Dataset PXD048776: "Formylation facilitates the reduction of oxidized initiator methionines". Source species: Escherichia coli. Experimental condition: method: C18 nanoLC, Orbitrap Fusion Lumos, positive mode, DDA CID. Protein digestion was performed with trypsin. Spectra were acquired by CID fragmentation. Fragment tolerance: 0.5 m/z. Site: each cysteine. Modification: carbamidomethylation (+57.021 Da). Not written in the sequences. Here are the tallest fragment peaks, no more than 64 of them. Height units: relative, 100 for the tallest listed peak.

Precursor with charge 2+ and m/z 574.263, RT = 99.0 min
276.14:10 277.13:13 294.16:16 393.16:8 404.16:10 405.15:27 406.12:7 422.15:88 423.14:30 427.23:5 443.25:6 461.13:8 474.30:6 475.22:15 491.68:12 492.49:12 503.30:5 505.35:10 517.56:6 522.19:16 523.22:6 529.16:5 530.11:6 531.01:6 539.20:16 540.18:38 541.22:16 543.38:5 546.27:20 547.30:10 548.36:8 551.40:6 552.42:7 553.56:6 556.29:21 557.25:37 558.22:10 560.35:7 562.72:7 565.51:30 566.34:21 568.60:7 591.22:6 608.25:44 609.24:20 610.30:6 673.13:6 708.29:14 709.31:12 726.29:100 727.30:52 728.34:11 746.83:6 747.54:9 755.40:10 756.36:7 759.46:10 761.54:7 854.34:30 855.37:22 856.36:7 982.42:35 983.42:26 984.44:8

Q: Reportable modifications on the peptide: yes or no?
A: No.

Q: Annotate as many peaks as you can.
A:
- y2, 294.16
- y3, 422.15
- y4, 608.25
- y5, 755.40
- b3, 393.16
- b4, 540.18
- b5, 726.29
- b6, 854.34
- b7, 982.42
- y2-H2O, 276.14
- y2-NH3, 277.13
- y3-H2O, 404.16
- y3-NH3, 405.15
- y4-NH3, 591.22
- b4-H2O, 522.19
- b5-H2O, 708.29
- precursor-H2O^2, 565.51
- y3-NH3 M+1, 406.12
- y3 M+1, 423.14
- b4 M+1, 541.22
- y4 M+1, 609.24
- b5 M+1, 727.30
- b7 M+1, 983.42

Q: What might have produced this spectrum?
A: YQTFWQQF, very high, 99%

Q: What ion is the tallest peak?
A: At m/z 726.29: b5, corresponding to the first 5 residues (YQTFW), charge 1+.

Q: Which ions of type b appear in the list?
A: b3, b4, b5, b6 and b7.

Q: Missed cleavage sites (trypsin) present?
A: None present.

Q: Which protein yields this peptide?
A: Chaperone protein HtpG (htpG, P0A6Z5), residues 371 to 378.